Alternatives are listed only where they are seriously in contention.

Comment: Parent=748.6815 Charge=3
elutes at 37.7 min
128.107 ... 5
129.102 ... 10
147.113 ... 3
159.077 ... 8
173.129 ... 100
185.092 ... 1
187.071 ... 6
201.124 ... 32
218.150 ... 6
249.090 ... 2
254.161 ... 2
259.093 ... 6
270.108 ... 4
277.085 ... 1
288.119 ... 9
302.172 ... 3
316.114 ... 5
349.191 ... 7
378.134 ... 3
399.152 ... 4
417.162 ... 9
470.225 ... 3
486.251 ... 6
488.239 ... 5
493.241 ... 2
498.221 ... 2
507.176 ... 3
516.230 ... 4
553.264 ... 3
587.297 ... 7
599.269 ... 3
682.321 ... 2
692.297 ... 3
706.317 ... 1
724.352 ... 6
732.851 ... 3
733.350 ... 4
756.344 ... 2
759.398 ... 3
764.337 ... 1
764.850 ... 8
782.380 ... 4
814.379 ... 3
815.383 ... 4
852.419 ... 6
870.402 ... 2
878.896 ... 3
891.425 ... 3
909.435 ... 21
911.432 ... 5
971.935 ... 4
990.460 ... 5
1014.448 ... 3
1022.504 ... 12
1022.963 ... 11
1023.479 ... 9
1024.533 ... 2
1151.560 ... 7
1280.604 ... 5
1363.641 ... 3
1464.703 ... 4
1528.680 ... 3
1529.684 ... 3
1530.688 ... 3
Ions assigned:
m/z 147.113: y1 +K
m/z 218.150: y2 +A
m/z 349.191: y3 +M
m/z 486.251: y4 +H
m/z 587.297: y5 +T
m/z 724.352: y6 +H
m/z 852.419: y8 +GA
m/z 909.435: y9 +G
m/z 1022.504: y10 +L
m/z 1151.560: y11 +E
m/z 1280.604: y12 +E
m/z 1528.680: y14 +TM[Oxidation]
m/z 764.850: y14(2+)
m/z 814.379: y15(2+) +V
m/z 878.896: y16(2+) +E
m/z 971.935: y18(2+) +GE
m/z 201.124: b2 +TV
m/z 302.172: b3 +T
m/z 488.239: b5 +GE
m/z 129.102: y1-H2O
m/z 891.425: y9-H2O
m/z 1363.641: y13-CH4SO
m/z 1464.703: y14-CH4SO
m/z 732.851: y14-CH4SO(2+)
m/z 756.344: y14-NH3(2+)
m/z 782.380: y15-CH4SO(2+)
m/z 870.402: y16-NH3(2+)
m/z 470.225: b5-H2O
m/z 599.269: b6-H2O
m/z 173.129: a2
m/z 159.077: internal-TG
m/z 187.071: internal-GE
m/z 249.090: internal-TM[Oxidation]
m/z 259.093: internal-EE
m/z 270.108: internal-TGE-H2O
m/z 277.085: internal-M[Oxidation]E
m/z 288.119: internal-TGE
m/z 316.114: internal-GEE
m/z 378.134: internal-TM[Oxidation]E
m/z 417.162: internal-TGEE
m/z 507.176: internal-TM[Oxidation]EE
m/z 733.350: y14-CH4SO(2+) 13C
m/z 1529.684: y14 13C
m/z 1530.688: y14 13C2
Peptide candidates:
1. TVTGEEVTM[Oxidation]EELGGAHTHMAK, 99%
Mods: oxidation on M9; Elemental formula: C92H150N26O35S2; Calculated mass: 2243.0198 Da; Precursor mass error: +1.3 ppm; Explained intensity: 83%; Bond coverage: 16 of 20; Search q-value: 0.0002; Species: Mycobacterium tuberculosis; Measured neutral mass: 2243.023 Da; Order not shown by the fragments: T1-V2, G4-E5, T8-M9, G14-A15

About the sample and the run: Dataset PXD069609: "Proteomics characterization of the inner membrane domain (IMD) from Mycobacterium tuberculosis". The specimen is from Mycobacterium tuberculosis TBR27. Recorded for this sample: material: inner membrane domain fraction; medium: Middlebrook 7H9 with OADC. Cleavage enzyme: trypsin. The data come from Q Exactive.